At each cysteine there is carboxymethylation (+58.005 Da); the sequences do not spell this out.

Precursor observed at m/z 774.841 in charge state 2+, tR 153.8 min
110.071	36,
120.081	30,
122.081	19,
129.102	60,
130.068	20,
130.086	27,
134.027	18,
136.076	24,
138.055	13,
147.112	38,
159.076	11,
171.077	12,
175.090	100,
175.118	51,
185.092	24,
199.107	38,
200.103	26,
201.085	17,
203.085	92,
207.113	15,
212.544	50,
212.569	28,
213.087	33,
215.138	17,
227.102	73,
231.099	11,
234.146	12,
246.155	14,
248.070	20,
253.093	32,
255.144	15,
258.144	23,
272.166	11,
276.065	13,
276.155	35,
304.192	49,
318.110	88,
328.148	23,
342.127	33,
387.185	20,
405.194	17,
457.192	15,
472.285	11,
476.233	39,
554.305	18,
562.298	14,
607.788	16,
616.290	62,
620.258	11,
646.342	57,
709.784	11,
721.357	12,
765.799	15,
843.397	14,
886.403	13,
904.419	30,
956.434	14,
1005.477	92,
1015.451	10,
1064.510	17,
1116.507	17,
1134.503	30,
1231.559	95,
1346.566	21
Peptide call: MADPETEEGLAEEK [99%]
Mods: none | Formula: C63H101N15O28S | Monoisotopic mass: 1547.6661 Da | Matched intensity: 62% | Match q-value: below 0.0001 | From protein: Calcium/calmodulin-dependent protein kinase type IV (CAMK4, F7I122) | Protein's organism: Callithrix jacchus | Measured neutral mass: 1547.667 Da
Fragment matches:
110.071	36 [unknown],
120.081	30 [unknown],
122.081	19 [unknown],
129.102	60 [y1-H2O],
130.068	20 [unknown],
130.086	27 [y1-NH3],
134.027	18 [unknown],
136.076	24 [unknown],
138.055	13 [unknown],
147.112	38 [y1],
159.076	11 [unknown],
171.077	12 [unknown],
175.090	100 [a2],
175.118	51 [unknown],
185.092	24 [internal-DP-CO],
199.107	38 [internal-PE-CO],
200.103	26 [unknown],
201.085	17 [internal-AE],
203.085	92 [b2],
207.113	15 [unknown],
212.544	50 [unknown],
212.569	28 [unknown],
213.087	33 [internal-DP],
215.138	17 [unknown],
227.102	73 [internal-PE],
231.099	11 [internal-ET],
234.146	12 [unknown],
246.155	14 [unknown],
248.070	20 [unknown],
253.093	32 [unknown],
255.144	15 [unknown],
258.144	23 [y2-H2O],
272.166	11 [unknown],
276.065	13 [unknown],
276.155	35 [y2],
304.192	49 [unknown],
318.110	88 [b3],
328.148	23 [internal-PET],
342.127	33 [internal-DPE],
387.185	20 [y3-H2O],
405.194	17 [y3],
457.192	15 [internal-PETE],
472.285	11 [unknown],
476.233	39 [y4],
554.305	18 [unknown],
562.298	14 [unknown],
607.788	16 [unknown],
616.290	62 [y11²⁺],
620.258	11 [unknown],
646.342	57 [y6],
709.784	11 [unknown],
721.357	12 [unknown],
765.799	15 [unknown],
843.397	14 [unknown],
886.403	13 [y8-H2O],
904.419	30 [y8],
956.434	14 [unknown],
1005.477	92 [y9],
1015.451	10 [unknown],
1064.510	17 [unknown],
1116.507	17 [y10-H2O],
1134.503	30 [y10],
1231.559	95 [y11],
1346.566	21 [unknown]

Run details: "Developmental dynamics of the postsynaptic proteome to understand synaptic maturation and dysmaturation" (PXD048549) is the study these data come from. Organisms in this study: Callithrix jacchus and Mus musculus. Conditions of this sample: health: normal; time: adult; extract: postsynaptic density fraction. The protein sample was treated with trypsin for digestion. Spectra were acquired by HCD fragmentation; the instrument was Q Exactive HF-X.